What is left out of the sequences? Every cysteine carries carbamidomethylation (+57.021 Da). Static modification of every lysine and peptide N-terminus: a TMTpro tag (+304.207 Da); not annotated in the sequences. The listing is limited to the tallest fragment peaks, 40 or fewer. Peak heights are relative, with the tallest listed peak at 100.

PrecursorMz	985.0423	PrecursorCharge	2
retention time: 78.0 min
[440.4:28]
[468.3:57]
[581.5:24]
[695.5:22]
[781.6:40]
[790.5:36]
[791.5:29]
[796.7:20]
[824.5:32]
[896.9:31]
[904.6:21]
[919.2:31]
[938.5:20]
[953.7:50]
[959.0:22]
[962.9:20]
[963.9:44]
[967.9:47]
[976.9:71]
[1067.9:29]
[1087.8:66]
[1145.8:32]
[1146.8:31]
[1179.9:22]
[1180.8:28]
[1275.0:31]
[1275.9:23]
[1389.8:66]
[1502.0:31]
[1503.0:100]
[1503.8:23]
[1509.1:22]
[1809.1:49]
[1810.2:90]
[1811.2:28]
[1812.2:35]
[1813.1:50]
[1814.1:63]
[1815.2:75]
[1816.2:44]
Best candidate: YLNENQLSQLSVTR (90%)
PTMs: only the fixed ones
Precursor mass error: +5.1 ppm
From protein: SCL-interrupting locus protein (STIL, Q15468)
Organism: Homo sapiens
Neutral mass: 1968.070 Da
Fragment assignments: 790.5 (y7), 1145.8 (y10), 1275.0 (y11), 1502.0 (y13), 468.3 (b1), 581.5 (b2), 695.5 (b3), 824.5 (b4), 938.5 (b5), 1179.9 (b7), 440.4 (a1), 796.7 (a4), 976.9 (precursor-17^2), 1275.9 (y11 13C)

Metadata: Organism of origin: Homo sapiens. Conditions of this sample: strain: Ramos; material: cells. Digestion was done with trypsin. Which fragmentation method? CID. Fragment masses are of low resolution, good to about 0.5 m/z.